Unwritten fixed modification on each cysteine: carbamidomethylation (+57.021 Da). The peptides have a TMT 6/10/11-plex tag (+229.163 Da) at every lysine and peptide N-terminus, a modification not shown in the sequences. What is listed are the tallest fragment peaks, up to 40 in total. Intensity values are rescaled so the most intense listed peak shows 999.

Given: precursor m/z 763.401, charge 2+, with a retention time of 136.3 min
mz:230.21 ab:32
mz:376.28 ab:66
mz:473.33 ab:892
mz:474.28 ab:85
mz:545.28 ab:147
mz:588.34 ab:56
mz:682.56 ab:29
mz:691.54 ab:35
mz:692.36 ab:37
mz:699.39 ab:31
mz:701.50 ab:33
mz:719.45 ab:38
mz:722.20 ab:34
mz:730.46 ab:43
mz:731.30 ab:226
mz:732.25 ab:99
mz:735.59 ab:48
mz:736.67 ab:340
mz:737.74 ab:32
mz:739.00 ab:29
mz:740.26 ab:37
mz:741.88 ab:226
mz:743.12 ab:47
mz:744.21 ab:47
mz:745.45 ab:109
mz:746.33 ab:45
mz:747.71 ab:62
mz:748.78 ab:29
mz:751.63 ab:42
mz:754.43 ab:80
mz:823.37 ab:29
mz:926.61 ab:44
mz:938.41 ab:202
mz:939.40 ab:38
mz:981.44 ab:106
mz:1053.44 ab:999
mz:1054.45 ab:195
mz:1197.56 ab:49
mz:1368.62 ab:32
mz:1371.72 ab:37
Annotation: 1053.44 -> b7; 473.33 -> y2; 938.41 -> b6; 1054.45 -> b7 isotope; 545.28 -> b3; 981.44 -> y6; 474.28 -> y2 isotope; 754.43 -> prec-H2O++; 376.28 -> y1; 588.34 -> y3; 1197.56 -> y8; 939.40 -> b6 isotope; 692.36 -> b4; 823.37 -> b5
Possible identities:
1) VTDFMDDPK (confidence 99%)
Intensity explained: 62%
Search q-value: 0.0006
Precursor neutral mass: 1524.787 Da
Residues the ladder does not order: T2-D3

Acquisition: This one is from Mus musculus. Protease: trypsin. MS/MS on Orbitrap Fusion Lumos, fragmentation by CID. Fragment tolerance: 0.5 m/z.